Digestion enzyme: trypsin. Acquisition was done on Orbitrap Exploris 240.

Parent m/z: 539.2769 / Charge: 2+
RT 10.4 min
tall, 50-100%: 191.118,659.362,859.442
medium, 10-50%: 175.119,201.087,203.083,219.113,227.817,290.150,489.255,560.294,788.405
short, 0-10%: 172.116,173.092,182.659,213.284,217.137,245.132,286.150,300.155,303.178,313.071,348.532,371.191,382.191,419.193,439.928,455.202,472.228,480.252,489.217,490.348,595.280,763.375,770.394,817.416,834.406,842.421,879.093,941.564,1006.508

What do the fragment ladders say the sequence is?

At charge 2+, a precursor m/z of 539.2769 gives a neutral mass of 1076.539 Da.

Beginning at water plus a proton (19.018), read the y ions from the C-terminus:
y1 175.119: +156.101 = R
y2 303.178: +128.059 = Q
y3 489.255: +186.077 = W
y4 560.294: +71.039 = A
y5 659.362: +99.068 = V
y6 788.405: +129.043 = E
y7 859.442: +71.037 = A
y8 1006.508: +147.066 = F
Gap between the last y ion and the whole peptide (MH+): 71.04 = A

The b series is read from the N-terminus and starts from a proton (1.007):
b2 219.113: +218.106 = maybe A + F; order not shown
b3 290.150: +71.037 = A
b4 419.193: +129.043 = E

The peptide in the match is AFAEVAWQR, at 1076.540 Da by calculation.

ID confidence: 99%
Peak identities: 175.119 is y1 | 303.178 is y2 | 489.255 is y3 | 560.294 is y4 | 659.362 is y5 | 788.405 is y6 | 859.442 is y7 | 1006.508 is y8 | 219.113 is b2 | 290.150 is b3 | 419.193 is b4 | 286.150 is y2-NH3 | 472.228 is y3-NH3 | 770.394 is y6-H2O | 842.421 is y7-NH3 | 191.118 is a2 | 173.092 is int. AE-CO | 201.087 is int. AE | 300.155 is int. AEV | 371.191 is int. AEVA